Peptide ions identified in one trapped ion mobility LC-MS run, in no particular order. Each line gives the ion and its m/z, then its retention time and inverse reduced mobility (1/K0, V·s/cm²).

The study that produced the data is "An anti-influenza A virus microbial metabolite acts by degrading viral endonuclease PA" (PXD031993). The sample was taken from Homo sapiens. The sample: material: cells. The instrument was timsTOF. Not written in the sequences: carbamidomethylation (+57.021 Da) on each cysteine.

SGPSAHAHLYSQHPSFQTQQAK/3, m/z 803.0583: 14.2 min, 1/K0 0.989
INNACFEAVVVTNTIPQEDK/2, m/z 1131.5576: 58.9 min, 1/K0 1.247
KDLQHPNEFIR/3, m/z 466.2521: 18.0 min, 1/K0 0.843
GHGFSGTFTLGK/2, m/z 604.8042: 33.2 min, 1/K0 0.930
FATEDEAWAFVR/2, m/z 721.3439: 62.2 min, 1/K0 1.004
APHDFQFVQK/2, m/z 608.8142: 24.8 min, 1/K0 0.915
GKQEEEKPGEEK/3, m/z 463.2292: 1.7 min, 1/K0 0.774
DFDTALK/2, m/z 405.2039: 27.4 min, 1/K0 0.772
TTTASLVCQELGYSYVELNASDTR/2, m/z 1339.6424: 71.8 min, 1/K0 1.326
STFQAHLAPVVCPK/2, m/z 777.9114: 36.7 min, 1/K0 1.060
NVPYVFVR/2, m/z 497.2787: 46.9 min, 1/K0 0.867
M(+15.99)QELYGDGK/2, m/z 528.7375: 11.5 min, 1/K0 0.869
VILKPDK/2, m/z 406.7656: 9.3 min, 1/K0 0.821
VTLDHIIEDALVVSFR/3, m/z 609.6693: 87.0 min, 1/K0 0.892
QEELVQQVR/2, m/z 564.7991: 19.9 min, 1/K0 0.896
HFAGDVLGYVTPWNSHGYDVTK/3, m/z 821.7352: 62.3 min, 1/K0 0.972
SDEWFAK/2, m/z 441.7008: 30.6 min, 1/K0 0.782
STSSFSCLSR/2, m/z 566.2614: 21.5 min, 1/K0 0.877
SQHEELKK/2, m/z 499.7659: 1.3 min, 1/K0 0.812
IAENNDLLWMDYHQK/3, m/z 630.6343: 49.9 min, 1/K0 0.897
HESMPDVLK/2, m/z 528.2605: 23.7 min, 1/K0 0.922
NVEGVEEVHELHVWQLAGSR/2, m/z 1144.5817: 52.6 min, 1/K0 1.321
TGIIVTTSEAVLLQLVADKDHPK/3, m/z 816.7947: 79.1 min, 1/K0 1.052
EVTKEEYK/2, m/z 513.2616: 8.9 min, 1/K0 0.872
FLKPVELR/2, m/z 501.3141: 30.8 min, 1/K0 0.898
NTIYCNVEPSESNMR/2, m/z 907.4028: 29.9 min, 1/K0 1.098
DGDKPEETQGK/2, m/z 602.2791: 5.4 min, 1/K0 0.880
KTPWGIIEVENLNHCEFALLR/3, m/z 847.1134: 75.5 min, 1/K0 1.071
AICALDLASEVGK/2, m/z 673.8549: 56.0 min, 1/K0 0.997
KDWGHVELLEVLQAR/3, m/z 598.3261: 63.7 min, 1/K0 0.867
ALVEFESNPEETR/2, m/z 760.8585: 38.6 min, 1/K0 1.029
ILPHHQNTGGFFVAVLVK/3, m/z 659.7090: 55.2 min, 1/K0 0.922
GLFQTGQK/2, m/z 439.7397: 20.9 min, 1/K0 0.800
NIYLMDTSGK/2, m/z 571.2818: 36.9 min, 1/K0 0.881
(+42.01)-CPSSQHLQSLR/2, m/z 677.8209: 16.9 min, 1/K0 0.972
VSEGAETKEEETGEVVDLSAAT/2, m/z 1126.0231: 40.4 min, 1/K0 1.209
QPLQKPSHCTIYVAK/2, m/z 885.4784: 15.7 min, 1/K0 1.179
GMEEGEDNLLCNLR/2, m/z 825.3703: 52.0 min, 1/K0 1.059
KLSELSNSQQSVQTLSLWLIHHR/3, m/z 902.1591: 64.2 min, 1/K0 1.132
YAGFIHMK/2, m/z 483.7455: 27.7 min, 1/K0 0.852
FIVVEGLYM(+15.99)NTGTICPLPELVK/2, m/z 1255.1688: 83.3 min, 1/K0 1.340
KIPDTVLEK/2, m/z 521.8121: 21.0 min, 1/K0 0.866
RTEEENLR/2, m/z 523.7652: 7.0 min, 1/K0 0.865
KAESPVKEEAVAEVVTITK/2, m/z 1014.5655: 38.7 min, 1/K0 1.216
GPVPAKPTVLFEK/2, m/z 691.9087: 38.0 min, 1/K0 1.007
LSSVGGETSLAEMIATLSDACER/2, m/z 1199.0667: 86.4 min, 1/K0 1.297
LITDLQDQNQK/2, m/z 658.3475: 23.5 min, 1/K0 0.973
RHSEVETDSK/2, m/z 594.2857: 0.7 min, 1/K0 0.889
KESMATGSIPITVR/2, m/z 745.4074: 34.7 min, 1/K0 1.029
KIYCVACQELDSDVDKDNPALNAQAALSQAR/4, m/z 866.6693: 53.0 min, 1/K0 1.084
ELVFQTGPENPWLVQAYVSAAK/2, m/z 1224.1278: 82.8 min, 1/K0 1.306
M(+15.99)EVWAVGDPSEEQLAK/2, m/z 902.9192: 47.7 min, 1/K0 1.116
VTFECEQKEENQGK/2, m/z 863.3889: 10.3 min, 1/K0 1.076
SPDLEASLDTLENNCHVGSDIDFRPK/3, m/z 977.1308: 61.8 min, 1/K0 1.117
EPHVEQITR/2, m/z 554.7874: 11.7 min, 1/K0 0.880
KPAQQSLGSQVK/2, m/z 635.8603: 7.6 min, 1/K0 0.957